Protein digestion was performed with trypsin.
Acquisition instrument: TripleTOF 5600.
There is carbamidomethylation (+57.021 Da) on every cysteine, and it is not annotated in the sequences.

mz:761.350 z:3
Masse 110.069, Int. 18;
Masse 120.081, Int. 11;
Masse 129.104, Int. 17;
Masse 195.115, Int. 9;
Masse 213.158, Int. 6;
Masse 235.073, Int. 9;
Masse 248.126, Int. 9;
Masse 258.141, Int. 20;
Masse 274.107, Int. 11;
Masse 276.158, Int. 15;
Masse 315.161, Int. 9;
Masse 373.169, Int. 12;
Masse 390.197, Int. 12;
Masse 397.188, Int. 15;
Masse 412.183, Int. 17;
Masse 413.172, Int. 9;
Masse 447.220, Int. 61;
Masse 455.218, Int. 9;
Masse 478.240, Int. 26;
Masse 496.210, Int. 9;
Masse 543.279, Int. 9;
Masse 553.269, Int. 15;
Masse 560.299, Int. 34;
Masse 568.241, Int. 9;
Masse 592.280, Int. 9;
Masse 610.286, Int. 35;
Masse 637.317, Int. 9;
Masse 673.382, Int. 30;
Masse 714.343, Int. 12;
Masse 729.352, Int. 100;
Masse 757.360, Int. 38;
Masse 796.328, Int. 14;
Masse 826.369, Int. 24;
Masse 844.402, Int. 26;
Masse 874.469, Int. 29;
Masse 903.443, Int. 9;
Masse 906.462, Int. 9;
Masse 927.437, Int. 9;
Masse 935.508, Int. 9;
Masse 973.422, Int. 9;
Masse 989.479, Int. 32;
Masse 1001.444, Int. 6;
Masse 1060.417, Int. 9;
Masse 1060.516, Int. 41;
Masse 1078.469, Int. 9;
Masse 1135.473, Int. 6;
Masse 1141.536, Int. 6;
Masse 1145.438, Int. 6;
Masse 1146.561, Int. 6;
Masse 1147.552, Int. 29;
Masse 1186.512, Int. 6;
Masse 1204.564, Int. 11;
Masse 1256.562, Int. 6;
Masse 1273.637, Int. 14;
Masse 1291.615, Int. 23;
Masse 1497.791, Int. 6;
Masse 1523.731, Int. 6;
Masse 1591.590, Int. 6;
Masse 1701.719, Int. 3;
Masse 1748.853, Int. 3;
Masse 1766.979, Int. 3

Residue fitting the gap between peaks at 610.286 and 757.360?
The gap comes to 147.074. The residue that fits is phenylalanine (F), residue mass 147.068.

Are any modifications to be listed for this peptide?
Yes. To be listed: oxidation on M10.

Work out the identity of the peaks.
mz,ion
276.158,y_2 +EK
390.197,y_3 +N
447.220,y_4 +G
560.299,y_5 +I
673.382,y_6 +I
874.469,y_8 +NS
989.479,y_9 +D
1060.516,y_10 +A
1147.552,y_11 +S
1204.564,y_12 +G
1291.615,y_13 +S
397.188,b_4
553.269,b_6 +VG
610.286,b_7 +G
757.360,b_8 +F
844.402,b_9 +S
496.210,b_10++ +M(ox)
1078.469,b_11 +S
1135.473,b_12 +G
568.241,b_12++
258.141,y_2-H2O
373.169,y_3-NH3
543.279,y_5-NH3
637.317,y_13-H2O++
478.240,b_5-H2O
592.280,b_7-H2O
826.369,b_9-H2O
973.422,b_10-H2O
796.328,b_17-H2O++
235.073,SM(ox) internal
110.069,H immonium
120.081,F immonium

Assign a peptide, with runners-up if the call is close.
ATHSVGGFSM(ox)SGSADNSIIGNEK (confident)

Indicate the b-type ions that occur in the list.
b4, b6, b7, b8, b9, b10, b11 and b12.

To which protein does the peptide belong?
Keratin, type 1, gene 19d (A0A8C1URJ8), residues 52 to 74 (shared; other genes: 7).

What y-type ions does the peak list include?
y2, y3, y4, y5, y6, y8, y9, y10, y11, y12 and y13.